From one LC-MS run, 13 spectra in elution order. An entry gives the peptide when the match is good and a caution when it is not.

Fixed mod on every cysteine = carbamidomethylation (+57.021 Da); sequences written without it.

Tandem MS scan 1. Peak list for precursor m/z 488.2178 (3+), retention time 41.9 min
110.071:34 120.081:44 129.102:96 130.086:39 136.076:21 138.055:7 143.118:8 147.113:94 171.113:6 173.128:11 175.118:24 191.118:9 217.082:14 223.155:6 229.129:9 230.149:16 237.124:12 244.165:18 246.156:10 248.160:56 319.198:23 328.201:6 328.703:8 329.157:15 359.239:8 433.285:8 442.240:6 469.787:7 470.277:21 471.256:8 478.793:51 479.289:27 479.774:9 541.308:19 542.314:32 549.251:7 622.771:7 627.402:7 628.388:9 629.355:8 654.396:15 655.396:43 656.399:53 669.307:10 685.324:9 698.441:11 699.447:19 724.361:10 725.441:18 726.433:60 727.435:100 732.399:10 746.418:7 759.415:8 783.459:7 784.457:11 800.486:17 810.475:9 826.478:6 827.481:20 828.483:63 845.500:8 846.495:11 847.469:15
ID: FAM(ox)DAEIHDGNAR [0.90]
Molecular formula: C60H91N19O22S | Matched intensity: 11% | Order not fixed by the main ion series: F1-A2, D4-I7, H8-N11
Marked peaks:
| m/z | ion |
|---|---|
| 120.081 | imm. F |
| 110.071 | imm. H |
| 175.118 | y1 |
| 246.156 | y2 |
| 669.307 | y6 |
| 229.129 | y2-NH3 |
| 191.118 | a2 |
| 622.771 | y11++ |
| 549.251 | y10++ |

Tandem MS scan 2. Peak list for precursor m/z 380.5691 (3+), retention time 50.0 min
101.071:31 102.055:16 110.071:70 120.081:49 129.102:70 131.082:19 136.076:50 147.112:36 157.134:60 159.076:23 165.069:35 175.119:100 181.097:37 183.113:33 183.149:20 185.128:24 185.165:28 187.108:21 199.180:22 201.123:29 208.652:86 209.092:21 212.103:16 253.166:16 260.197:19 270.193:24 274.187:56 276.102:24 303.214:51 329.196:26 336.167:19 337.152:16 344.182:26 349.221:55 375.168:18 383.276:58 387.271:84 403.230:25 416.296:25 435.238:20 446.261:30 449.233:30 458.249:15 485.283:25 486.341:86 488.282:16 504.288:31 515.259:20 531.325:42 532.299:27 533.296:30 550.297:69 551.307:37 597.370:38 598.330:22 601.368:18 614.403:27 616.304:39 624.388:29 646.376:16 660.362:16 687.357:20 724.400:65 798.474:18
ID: LRIPEDLKR [0.99]
Molecular formula: C50H90N16O14 | Matched intensity: 22% | Protein: Arc family DNA-binding protein (GR257_23160, A0A7K3VKR3) | Species: Rhizobium leguminosarum | Order not fixed by the main ion series: L1-R2
Marked peaks:
| m/z | ion |
|---|---|
| 175.119 | y1 |
| 208.652 | y3++ |
| 724.400 | b6 |
| 383.276 | b3 |
| 303.214 | y2 |
| 531.325 | y4 |
| 416.296 | y3 |
| 270.193 | b2 |
| 102.055 | imm. E |
| 660.362 | y5 |
| 253.166 | b2-NH3 |

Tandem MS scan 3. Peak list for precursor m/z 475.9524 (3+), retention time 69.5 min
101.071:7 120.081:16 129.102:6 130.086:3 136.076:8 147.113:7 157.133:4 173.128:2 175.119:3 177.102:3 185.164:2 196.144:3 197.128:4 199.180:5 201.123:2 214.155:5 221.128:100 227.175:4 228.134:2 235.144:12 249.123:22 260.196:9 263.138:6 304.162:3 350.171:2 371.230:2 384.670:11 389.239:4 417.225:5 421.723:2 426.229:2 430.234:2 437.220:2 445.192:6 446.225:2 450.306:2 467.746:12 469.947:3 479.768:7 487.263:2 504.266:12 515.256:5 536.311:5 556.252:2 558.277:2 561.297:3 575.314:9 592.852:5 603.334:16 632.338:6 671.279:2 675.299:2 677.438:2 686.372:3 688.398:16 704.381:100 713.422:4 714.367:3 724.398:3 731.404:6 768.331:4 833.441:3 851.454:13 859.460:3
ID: QILLVQVAKEER [0.90]
Molecular formula: C63H112N18O19 | Matched intensity: 13% | Order not fixed by the main ion series: Q1-I2, K9-E10
Marked peaks:
| m/z | ion |
|---|---|
| 101.071 | a1 |
| 479.768 | y8++ |
| 632.338 | y5 |
| 731.404 | y6 |
| 536.311 | y9++ |
| 592.852 | y10++ |
| 214.155 | a2 |
| 713.422 | precursor++ |
| 859.460 | y7 |
| 175.119 | y1 |
| 561.297 | y4 |
| 304.162 | y2 |
| 469.947 | precursor-H2O+++ |
| 421.723 | y7-NH3++ |
| 430.234 | y7++ |
| 450.306 | b4-H2O |
| 677.438 | b6-H2O |
Likely also present: TFTVDELK/2 at m/z 476.75, with y1 147.113, b2 249.123, y2 260.196, b3 350.171, y3 389.239, y4 504.266, y5 603.334, y6 704.381, y7 851.454

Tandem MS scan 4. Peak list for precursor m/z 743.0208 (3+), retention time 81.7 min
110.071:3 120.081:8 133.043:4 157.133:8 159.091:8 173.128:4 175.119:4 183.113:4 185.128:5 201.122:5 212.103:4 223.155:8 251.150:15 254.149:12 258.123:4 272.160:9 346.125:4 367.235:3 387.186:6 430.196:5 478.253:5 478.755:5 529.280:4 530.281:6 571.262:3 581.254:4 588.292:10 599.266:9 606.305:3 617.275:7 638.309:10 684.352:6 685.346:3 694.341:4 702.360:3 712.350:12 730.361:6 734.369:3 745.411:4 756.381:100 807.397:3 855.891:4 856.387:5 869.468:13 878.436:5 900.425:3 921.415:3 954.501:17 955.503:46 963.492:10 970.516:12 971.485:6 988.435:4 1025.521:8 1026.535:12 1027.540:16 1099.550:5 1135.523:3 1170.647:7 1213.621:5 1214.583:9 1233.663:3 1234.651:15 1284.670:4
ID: AISLMGGGTGM(ox)VGDPSFKEEAR picked at isotope +1 [0.75] / another sequence or form [0.25]
Marked peaks:
| m/z | ion |
|---|---|
| 254.149 | b3-H2O |
| 963.492 | y8 |
| 272.160 | b3 |
| 157.133 | a2 |
| 120.081 | imm. F |
| 185.128 | b2 |
| 856.387 | y17++ isotope |
| 175.119 | y1 |
| 855.891 | y17++ |
| 921.415 | y18++ |
| 1135.523 | y10 |
| 367.235 | b4-H2O |

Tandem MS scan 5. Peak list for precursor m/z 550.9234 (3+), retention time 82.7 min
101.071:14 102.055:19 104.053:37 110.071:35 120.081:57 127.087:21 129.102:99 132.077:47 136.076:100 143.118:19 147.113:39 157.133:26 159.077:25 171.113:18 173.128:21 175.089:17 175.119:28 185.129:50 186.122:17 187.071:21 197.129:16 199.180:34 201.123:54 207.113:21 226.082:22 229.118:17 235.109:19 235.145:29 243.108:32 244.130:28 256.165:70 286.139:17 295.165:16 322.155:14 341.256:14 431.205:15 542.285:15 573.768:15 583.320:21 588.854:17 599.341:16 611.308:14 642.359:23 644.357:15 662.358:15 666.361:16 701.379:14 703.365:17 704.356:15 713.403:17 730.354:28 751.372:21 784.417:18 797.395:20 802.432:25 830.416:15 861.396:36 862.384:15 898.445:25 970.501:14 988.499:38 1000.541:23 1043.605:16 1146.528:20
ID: NQYVDGLMM(ox)DAHLK [0.90]
Molecular formula: C70H111N19O23S2 | Matched intensity: 34% | Order not fixed by the main ion series: N1-Q2, Y3-V4, D5-L7, D10-L13
Marked peaks:
| m/z | ion |
|---|---|
| 136.076 | imm. Y |
| 129.102 | y1-H2O |
| 147.113 | y1 |
| 104.053 | imm. M |
| 861.396 | y7 |
| 110.071 | imm. H |
| 243.108 | b2 |
| 730.354 | y6 |
| 226.082 | b2-NH3 |
| 583.320 | y5 |
| 1146.528 | y10 |
| 797.395 | y7-CH4SO |
| 286.139 | int. DGL |
| 666.361 | y6-CH4SO |
| 573.768 | y10++ |
| 431.205 | y7++ |
| 101.071 | imm. Q |

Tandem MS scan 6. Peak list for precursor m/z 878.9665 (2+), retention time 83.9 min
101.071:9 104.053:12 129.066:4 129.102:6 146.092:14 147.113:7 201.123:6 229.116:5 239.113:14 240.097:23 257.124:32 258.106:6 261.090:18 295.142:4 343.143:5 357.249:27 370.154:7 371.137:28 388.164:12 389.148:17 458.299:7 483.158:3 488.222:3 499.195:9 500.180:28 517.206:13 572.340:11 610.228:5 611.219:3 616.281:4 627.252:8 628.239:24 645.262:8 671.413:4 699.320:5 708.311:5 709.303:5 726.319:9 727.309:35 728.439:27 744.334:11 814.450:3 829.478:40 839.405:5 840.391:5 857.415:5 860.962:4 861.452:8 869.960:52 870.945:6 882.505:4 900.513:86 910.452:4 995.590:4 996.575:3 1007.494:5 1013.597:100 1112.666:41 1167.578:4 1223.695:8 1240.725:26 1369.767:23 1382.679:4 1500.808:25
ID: QQMEQVIATGVNTPIK [0.99]
Molecular formula: C75H129N21O25S | Matched intensity: 87% | Order not fixed by the main ion series: T9-G10, P14-I15
Marked peaks:
| m/z | ion |
|---|---|
| 1013.597 | y10 |
| 900.513 | y9 |
| 869.960 | precursor-H2O++ |
| 1112.666 | y11 |
| 829.478 | y8 |
| 727.309 | b6-NH3 |
| 257.124 | b2 |
| 371.137 | b3-NH3 |
| 500.180 | b4-NH3 |
| 357.249 | y3 |
| 1240.725 | y12 |
| 1500.808 | y14 |
| 628.239 | b5-NH3 |
| 1369.767 | y13 |
| 240.097 | b2-NH3 |
| 261.090 | int. ME |
| 389.148 | int. QME |
| 239.113 | b2-H2O |
| 517.206 | b4 |
| 104.053 | imm. M |
| 388.164 | b3 |
| 744.334 | b6 |
| 572.340 | y5 |
| 726.319 | b6-H2O |
| 499.195 | b4-H2O |
| 101.071 | a1 |
| 627.252 | b5-H2O |
| 1223.695 | y12-NH3 |
| 645.262 | b5 |
| 458.299 | y4 |
| 147.113 | y1 |
| 370.154 | b3-H2O |
| 129.102 | y1-H2O |
| 258.106 | int. EQ |
| 840.391 | b7-NH3 |
| 857.415 | b7 |
| 839.405 | b7-H2O |
| 910.452 | b8-H2O |
| 671.413 | y6 |
| 995.590 | y10-H2O |
| 1167.578 | b11-H2O |
| 882.505 | y9-H2O |
| 1382.679 | b13-H2O |
| 996.575 | y10-NH3 |

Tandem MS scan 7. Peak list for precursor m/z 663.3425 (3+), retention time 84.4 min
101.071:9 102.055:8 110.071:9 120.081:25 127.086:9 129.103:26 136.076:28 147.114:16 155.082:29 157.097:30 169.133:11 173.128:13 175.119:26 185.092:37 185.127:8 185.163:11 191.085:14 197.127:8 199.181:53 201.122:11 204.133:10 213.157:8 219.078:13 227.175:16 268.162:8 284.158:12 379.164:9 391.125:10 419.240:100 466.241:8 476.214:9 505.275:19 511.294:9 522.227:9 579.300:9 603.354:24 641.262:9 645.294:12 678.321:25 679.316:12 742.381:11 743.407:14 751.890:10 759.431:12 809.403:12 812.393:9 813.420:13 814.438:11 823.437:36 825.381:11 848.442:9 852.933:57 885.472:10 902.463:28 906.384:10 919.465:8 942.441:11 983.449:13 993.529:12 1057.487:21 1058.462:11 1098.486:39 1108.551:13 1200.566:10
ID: SPVSDADRIQALETPGFGK [0.90]
Molecular formula: C86H138N24O30 | Matched intensity: 29% | Order not fixed by the main ion series: S1-P2, A6-A11, L12-T14, P15-F17
Marked peaks:
| m/z | ion |
|---|---|
| 852.933 | y16++ |
| 185.092 | b2 |
| 157.097 | a2 |
| 902.463 | y17++ |
| 129.103 | y1-H2O |
| 120.081 | imm. F |
| 505.275 | y5 |
| 147.114 | y1 |
| 284.158 | b3 |
| 809.403 | y15++ |
| 742.381 | b14++ |
| 204.133 | y2 |
| 751.890 | y14++ |
| 101.071 | imm. Q |
| 848.442 | y8 |
| 102.055 | imm. E |

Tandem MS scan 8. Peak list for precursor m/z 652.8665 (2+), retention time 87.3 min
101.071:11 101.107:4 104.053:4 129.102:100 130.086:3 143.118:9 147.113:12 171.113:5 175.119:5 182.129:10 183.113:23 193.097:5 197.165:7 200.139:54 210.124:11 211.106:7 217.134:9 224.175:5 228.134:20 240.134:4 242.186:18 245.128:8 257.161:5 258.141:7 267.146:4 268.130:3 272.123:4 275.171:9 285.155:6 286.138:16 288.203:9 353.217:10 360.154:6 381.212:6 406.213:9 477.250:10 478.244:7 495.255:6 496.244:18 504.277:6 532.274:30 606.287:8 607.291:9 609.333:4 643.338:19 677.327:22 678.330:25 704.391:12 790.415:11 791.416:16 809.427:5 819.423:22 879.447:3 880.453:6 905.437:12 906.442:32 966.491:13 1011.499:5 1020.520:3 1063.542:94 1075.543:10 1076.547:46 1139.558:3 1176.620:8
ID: KLPFDSLSELR [0.99]
Molecular formula: C59H97N15O18 | Matched intensity: 26% | Order not fixed by the main ion series: S6-L7, S8-E9
Marked peaks:
| m/z | ion |
|---|---|
| 1063.542 | y9 |
| 532.274 | y9++ |
| 819.423 | y7 |
| 242.186 | b2 |
| 966.491 | y8 |
| 704.391 | y6 |
| 288.203 | y2 |
| 1176.620 | y10 |
| 504.277 | y4 |
| 360.154 | int. PFD |
| 224.175 | b2-H2O |
| 175.119 | y1 |
| 101.107 | a1 |
Likely also present: QVGLDIAEAMQK/2 at m/z 651.84, with y1 147.113, b2 228.134, y2 275.171, b3 285.155, y3 406.213, y4 477.250, y5 606.287, y6 677.327, y7 790.415, y8 905.437, y10 1075.543

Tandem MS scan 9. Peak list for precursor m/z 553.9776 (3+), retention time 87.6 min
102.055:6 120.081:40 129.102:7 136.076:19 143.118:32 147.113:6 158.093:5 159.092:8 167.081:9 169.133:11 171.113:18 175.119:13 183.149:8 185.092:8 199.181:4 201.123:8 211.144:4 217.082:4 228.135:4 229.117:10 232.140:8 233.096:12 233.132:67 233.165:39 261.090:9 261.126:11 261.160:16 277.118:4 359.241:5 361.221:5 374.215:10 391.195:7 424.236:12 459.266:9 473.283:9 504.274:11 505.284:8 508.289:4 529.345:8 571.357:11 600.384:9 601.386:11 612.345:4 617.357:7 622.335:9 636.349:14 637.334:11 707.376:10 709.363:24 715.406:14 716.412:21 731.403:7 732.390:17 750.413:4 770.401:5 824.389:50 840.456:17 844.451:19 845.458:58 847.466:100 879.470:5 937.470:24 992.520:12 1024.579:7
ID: RLGSPTLDLAYVAAGR [0.90]
Molecular formula: C73H122N22O22 | Matched intensity: 11% | Order not fixed by the main ion series: R1-T6, L7-D8, L9-A10
Marked peaks:
| m/z | ion |
|---|---|
| 136.076 | imm. Y |
| 840.456 | b8 |
| 636.349 | y6 |
| 175.119 | y1 |
| 374.215 | y4 |
| 473.283 | y5 |
| 232.140 | y2 |
| 1024.579 | b10 |
| 158.093 | y1-NH3 |
| 612.345 | b6 |
Likely also present: LFEDAGIIAR/2 at m/z 552.81, with b2 261.160, y3 359.241, y5 529.345, y6 600.384, y7 715.406, y8 844.451

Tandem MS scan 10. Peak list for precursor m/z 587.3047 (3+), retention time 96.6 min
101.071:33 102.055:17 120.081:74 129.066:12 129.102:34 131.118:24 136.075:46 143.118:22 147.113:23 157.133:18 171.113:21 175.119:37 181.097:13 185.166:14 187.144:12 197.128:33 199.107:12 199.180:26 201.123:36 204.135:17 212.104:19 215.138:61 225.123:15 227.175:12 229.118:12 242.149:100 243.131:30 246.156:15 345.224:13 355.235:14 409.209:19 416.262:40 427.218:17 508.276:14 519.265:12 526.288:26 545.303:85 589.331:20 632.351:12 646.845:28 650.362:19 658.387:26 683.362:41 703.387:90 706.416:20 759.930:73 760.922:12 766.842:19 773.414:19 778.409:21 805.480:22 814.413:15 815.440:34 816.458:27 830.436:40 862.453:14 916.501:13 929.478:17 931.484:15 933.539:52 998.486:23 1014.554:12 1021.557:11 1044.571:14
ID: EITTVVADTGDIEAVAR [0.99]
Molecular formula: C74H126N20O29 | Matched intensity: 26% | Order not fixed by the main ion series: E1-I2, T3-D8
Marked peaks:
| m/z | ion |
|---|---|
| 545.303 | y5 |
| 215.138 | a2 |
| 416.262 | y4 |
| 830.436 | y8 |
| 175.119 | y1 |
| 243.131 | b2 |
| 526.288 | b5-H2O |
| 658.387 | y6 |
| 773.414 | y7 |
| 102.055 | a1 |
| 427.218 | b4-H2O |
| 931.484 | y9 |
| 225.123 | b2-H2O |
| 246.156 | y2 |
| 345.224 | y3 |
Likely also present: GALLLDRPLQPPQWR/3 at m/z 587.34, with b2 129.066, b3 242.149, b4 355.235, y5 683.362, y8 1021.557

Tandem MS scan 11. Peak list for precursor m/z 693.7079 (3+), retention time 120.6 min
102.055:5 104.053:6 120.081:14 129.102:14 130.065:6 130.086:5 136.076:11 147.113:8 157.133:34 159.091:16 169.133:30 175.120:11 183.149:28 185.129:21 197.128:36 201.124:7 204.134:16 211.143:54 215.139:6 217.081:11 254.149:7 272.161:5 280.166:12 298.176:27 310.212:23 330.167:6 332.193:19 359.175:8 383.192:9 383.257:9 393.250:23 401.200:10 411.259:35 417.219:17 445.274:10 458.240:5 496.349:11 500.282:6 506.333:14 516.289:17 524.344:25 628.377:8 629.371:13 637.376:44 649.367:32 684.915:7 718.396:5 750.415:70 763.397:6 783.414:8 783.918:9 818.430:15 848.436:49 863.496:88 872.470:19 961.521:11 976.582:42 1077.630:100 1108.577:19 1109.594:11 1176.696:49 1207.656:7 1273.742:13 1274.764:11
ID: ALSEIGGMLVFLPHNPLDR [0.99]
Molecular formula: C94H151N25O26S | Matched intensity: 18% | Order not fixed by the main ion series: A1-L2, G6-L9, P13-N15, P16-D18
Marked peaks:
| m/z | ion |
|---|---|
| 848.436 | y7 |
| 157.133 | a2 |
| 185.129 | b2 |
| 1108.577 | y9 |
| 120.081 | imm. F |
| 961.521 | y8 |
| 175.120 | y1 |
| 401.200 | b4 |
| 783.918 | y14++ isotope |
| 383.192 | b4-H2O |
| 783.414 | y14++ |
| 1207.656 | y10 |
| 254.149 | b3-H2O |
| 500.282 | y4 |
| 104.053 | imm. M |
| 272.161 | b3 |
| 102.055 | imm. E |

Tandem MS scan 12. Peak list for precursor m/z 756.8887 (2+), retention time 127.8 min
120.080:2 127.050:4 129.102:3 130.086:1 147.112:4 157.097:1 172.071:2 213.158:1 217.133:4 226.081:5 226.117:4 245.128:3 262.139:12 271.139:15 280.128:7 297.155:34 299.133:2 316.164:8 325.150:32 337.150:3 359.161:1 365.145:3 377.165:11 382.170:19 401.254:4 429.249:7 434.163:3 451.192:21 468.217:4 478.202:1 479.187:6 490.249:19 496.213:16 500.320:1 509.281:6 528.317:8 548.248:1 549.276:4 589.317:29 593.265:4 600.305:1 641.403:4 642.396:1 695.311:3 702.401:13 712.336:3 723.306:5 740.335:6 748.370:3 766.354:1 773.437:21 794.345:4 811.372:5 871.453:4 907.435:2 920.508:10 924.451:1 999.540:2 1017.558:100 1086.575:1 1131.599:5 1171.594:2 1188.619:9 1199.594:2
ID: (pyro)-QNVGNPFAIVLDDK [0.99]
Molecular formula: C68H105N17O22 | Matched intensity: 87% | Order not fixed by the main ion series: Q1-N2
Marked peaks:
| m/z | ion |
|---|---|
| 1017.558 | y9 |
| 297.155 | a3 |
| 325.150 | b3 |
| 589.317 | y5 |
| 773.437 | y7 |
| 490.249 | y4 |
| 382.170 | b4 |
| 496.213 | b5 |
| 271.139 | int. NVG |
| 702.401 | y6 |
| 262.139 | y2 |
| 377.165 | y3 |
| 920.508 | y8 |
| 1188.619 | y11 |
| 316.164 | int. PFA |
| 528.317 | int. PFAIV |
| 429.249 | int. PFAI |
| 740.335 | b7 |
| 509.281 | y9++ |
| 479.187 | b5-NH3 |
| 226.081 | b2 |
| 723.306 | b7-NH3 |
| 811.372 | b8 |
| 1131.599 | y10 |
| 217.133 | int. PF-CO |
| 641.403 | int. PFAIVL |
| 147.112 | y1 |
| 794.345 | b8-NH3 |
| 593.265 | b6 |
| 468.217 | a5 |
| 365.145 | b4-NH3 |
| 245.128 | int. PF |
| 712.336 | a7 |
| 129.102 | y1-H2O |
| 748.370 | precursor-NH3++ |
| 999.540 | y9-H2O |
| 1171.594 | y11-NH3 |
| 907.435 | b9-NH3 |
| 120.080 | imm. F |
| 172.071 | int. GN |
| 157.097 | int. VG |
| 213.158 | int. IV |
| 478.202 | b5-H2O |
| 924.451 | b9 |
| 130.086 | y1-NH3 |

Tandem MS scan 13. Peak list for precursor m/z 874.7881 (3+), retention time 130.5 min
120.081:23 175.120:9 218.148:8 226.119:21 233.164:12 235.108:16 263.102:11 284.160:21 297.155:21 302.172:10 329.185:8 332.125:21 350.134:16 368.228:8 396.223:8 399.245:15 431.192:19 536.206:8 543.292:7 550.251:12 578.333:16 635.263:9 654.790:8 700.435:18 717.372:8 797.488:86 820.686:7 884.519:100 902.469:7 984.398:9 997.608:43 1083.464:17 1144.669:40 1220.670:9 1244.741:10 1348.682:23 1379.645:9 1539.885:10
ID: DFSVTGFDDVPQAVFISPPLTTIR [0.90]
Molecular formula: C121H184N28O37 | Matched intensity: 74% | Order not fixed by the main ion series: D1-F2, V4-T5, G6-D9, P11-V14, P19-I23
Marked peaks:
| m/z | ion |
|---|---|
| 884.519 | y8 |
| 797.488 | y7 |
| 997.608 | y9 |
| 1144.669 | y10 |
| 120.081 | imm. F |
| 332.125 | b3-H2O |
| 226.119 | int. PQ |
| 297.155 | int. PQA |
| 431.192 | b4-H2O |
| 700.435 | y6 |
| 1083.464 | b10 |
| 235.108 | a2 |
| 350.134 | b3 |
| 399.245 | y7++ |
| 550.251 | b5 |
| 263.102 | b2 |
| 1539.885 | y14 |
| 175.120 | y1 |
| 984.398 | b9 |
| 396.223 | int. VPQA |
| 543.292 | int. PQAVF |

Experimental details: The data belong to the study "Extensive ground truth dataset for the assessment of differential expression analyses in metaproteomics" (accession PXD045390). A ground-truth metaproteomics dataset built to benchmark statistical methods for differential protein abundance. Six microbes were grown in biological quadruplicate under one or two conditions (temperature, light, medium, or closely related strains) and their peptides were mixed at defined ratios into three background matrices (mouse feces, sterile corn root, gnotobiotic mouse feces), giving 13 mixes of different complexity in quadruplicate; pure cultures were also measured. Protease used: trypsin. Spectra were acquired by HCD fragmentation; the instrument was Orbitrap Exploris 480.